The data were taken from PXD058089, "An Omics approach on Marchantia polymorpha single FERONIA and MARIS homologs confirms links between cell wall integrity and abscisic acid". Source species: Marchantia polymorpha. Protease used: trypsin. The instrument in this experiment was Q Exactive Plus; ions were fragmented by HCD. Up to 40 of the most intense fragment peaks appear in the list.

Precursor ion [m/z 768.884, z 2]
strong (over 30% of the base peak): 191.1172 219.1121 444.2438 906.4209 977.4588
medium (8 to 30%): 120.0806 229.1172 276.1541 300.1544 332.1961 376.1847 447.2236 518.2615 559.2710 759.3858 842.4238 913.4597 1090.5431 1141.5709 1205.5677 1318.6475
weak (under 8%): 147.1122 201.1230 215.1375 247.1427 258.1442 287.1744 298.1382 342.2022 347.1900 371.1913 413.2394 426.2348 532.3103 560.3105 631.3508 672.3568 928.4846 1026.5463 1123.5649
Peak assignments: y1 +K = 147.11, y2 +E = 276.15, y3 +A = 347.19, y4 +P = 444.24, y5 +D = 559.27, y6 +I = 672.36, y7 +S = 759.39, y8 +M[Oxidation] = 906.42, y9 +A = 977.46, y10 +L = 1090.54, y11 +D = 1205.57, y12 +I = 1318.65, b2 +AF = 219.11, b3 +I = 332.20, b4 +D = 447.22, b5 +L = 560.31, y2-H2O = 258.14, y4-H2O = 426.23, y7-H2O++ = 371.19, y8-CH4SO = 842.42, y9-CH4SO = 913.46, y10-CH4SO = 1026.55, y11-CH4SO = 1141.57, a2 = 191.12, a5 = 532.31, int. SI = 201.12, int. ID = 229.12, int. PAE = 298.14, int. DLA = 300.15, int. IDL = 342.20, int. FID = 376.18, int. IDLA = 413.24, F immonium = 120.08
Proposed peptide: AFIDLAM[Oxidation]SIDPAEK
P(correct): 99%
Runners-up: -
PTMs: oxidation on M7
Share of listed intensity explained: 93%
Backbone bonds with an ion: 12 of 13
Order taken from the database: A1-F2